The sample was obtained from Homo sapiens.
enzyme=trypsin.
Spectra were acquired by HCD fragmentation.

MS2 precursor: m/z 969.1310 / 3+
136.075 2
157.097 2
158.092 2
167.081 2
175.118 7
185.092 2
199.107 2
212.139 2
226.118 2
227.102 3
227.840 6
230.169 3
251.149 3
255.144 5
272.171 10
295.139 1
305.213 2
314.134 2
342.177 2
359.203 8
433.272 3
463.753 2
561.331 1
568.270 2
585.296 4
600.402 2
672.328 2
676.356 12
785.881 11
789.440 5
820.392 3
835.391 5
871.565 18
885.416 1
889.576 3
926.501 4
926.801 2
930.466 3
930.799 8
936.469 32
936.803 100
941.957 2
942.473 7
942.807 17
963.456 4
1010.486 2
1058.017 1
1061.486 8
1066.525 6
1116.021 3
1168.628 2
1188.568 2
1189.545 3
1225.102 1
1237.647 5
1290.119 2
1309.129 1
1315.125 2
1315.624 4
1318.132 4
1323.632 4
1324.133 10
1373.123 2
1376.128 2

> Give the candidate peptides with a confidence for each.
{"[TMTpro]-QQDLHLES[Phospho]PQRQPEYSPESPR": "99%"}

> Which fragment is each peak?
[(136.075, "immonium Y"), (158.092, "y1-17"), (175.118, "y1"), (255.144, "y2-17"), (272.171, "y2"), (305.213, "cleaved tag"), (314.134, "int SPE"), (342.177, "y3-17"), (359.203, "y3"), (433.272, "b1"), (463.753, "b5(2+)"), (561.331, "b2"), (568.270, "y5-17"), (585.296, "y5"), (672.328, "y6"), (676.356, "b3"), (785.881, "y13(2+)"), (789.440, "b4"), (820.392, "y14-98(2+)"), (835.391, "y7"), (926.501, "b5"), (936.469, "parent-98(3+)"), (936.803, "parent-98(3+) M+1"), (963.456, "parent-17(3+)"), (1061.486, "y9"), (1066.525, "y18-98(2+)"), (1168.628, "b7"), (1189.545, "y10"), (1225.102, "b18-98(2+)"), (1237.647, "b8-98")]